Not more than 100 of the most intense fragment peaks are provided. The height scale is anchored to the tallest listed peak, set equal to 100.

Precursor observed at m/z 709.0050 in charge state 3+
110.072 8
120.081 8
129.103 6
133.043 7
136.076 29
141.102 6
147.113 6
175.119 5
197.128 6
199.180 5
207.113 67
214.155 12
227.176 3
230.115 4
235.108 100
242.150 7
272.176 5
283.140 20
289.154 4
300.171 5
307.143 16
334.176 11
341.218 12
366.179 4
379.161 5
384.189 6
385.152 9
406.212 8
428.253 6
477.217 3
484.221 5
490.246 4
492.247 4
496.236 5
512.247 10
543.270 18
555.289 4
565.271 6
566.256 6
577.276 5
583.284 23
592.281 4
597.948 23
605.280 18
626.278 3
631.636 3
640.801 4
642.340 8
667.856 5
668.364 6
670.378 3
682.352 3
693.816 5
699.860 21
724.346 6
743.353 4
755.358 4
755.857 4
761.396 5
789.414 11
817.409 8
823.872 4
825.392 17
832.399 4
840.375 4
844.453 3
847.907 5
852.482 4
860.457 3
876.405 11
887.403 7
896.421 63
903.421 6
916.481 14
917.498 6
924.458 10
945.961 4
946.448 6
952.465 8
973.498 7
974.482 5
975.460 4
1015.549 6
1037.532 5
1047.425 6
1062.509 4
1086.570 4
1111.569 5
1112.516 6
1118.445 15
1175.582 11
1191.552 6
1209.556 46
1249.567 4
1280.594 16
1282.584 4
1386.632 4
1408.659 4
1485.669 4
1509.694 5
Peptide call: AYVPGQTQAPC[Carbamidomethyl]YFVHVC[Carbamidomethyl]K
Reliability: 99%
Modifications: carbamidomethylation on C11 and carbamidomethylation on C17 | Calculated mass: 2123.9921 Da | Mass error: +0.5 ppm | Explained intensity: 60% | Bonds covered: 15 of 17 | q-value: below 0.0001 | Precursor neutral mass: 2123.993 Da | Stretches of unproven order: A1-Y2, G5-Q6
Identified fragments: b2 235.108; a2 207.113; y15++ 896.421; y9 1209.556; imm(Y) 136.076; y15+++ 597.948; internal PGQTQA 583.284; internal PGQ 283.140; y4 543.270; y9++ 605.280; y2 307.143; y10 1280.594; b3 334.176; y6 789.414; internal PGQTQ 512.247; y5 642.340; y3 406.212; imm(F) 120.081; imm(H) 110.072; y7 952.465; y15-H2O++ 887.403; imm(C(cam)) 133.043; y1-H2O 129.103; y1 147.113; internal PGQT 384.189; internal VP 197.128; y8 1112.516; y14++ 847.907; y12 1509.694; internal VHVC[Carbamidomethyl] 496.236; y10++ 640.801; internal QT 230.115; y11 1408.659; y12++ 13C 755.857; y12++ 755.358; y16++ 945.961
Likely also present: YSQLVTFSPM[Oxidation]AR, 2+, precursor 708.35. Ions: y1 175.119; b3 379.161; y4 490.246; b4 492.247; y5 577.276; y6 724.346; y7 825.392; y8 924.458

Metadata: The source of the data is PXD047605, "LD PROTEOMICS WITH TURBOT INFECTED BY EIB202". Sample organism: Scophthalmus maximus. The sample was digested using trypsin. Mass spectrometer: Q Exactive HF. Fragmentation method: HCD.